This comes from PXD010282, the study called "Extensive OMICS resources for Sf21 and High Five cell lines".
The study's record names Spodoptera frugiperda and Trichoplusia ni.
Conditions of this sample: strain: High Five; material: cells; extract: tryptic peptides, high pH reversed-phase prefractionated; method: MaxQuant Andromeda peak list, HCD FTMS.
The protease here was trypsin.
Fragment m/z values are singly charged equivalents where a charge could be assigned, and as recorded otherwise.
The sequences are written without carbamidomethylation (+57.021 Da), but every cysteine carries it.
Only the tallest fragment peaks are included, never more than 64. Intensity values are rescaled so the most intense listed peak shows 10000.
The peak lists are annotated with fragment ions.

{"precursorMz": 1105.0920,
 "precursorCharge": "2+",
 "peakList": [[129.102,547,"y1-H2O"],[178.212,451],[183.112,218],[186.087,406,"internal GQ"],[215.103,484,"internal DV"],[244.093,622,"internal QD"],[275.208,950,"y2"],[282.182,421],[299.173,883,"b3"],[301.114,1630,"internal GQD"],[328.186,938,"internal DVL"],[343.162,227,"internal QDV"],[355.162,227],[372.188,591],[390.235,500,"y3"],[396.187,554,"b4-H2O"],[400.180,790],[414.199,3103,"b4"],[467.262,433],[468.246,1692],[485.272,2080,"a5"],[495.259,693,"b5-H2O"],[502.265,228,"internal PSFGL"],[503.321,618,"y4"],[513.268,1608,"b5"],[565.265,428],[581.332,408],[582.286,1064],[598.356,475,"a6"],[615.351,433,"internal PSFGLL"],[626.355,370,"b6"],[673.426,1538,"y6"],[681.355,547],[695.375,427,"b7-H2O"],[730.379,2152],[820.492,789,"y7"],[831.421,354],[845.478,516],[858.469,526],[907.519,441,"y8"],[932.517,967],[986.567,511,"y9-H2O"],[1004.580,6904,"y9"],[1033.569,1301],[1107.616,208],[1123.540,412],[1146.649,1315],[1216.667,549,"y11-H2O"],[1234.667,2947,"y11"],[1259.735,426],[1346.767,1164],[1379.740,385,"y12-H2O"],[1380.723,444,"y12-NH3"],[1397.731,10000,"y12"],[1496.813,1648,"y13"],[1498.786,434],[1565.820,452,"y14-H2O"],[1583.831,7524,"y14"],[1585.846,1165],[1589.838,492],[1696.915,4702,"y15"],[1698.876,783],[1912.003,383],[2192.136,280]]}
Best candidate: LGQDVLSVYETPSFGLLDKK 0.99
Calculated mass: 2208.1678 Da
Explained intensity: 74%
Bonds covered: 14 of 19
Protein match: Eukaryotic translation initiation factor 3 subunit B (LOC113494682, A0A7E5VL21)
Position in protein: 318-337
Species: Trichoplusia ni
Order not fixed by the main ion series: L1-Q3, E10-T11, G15-L16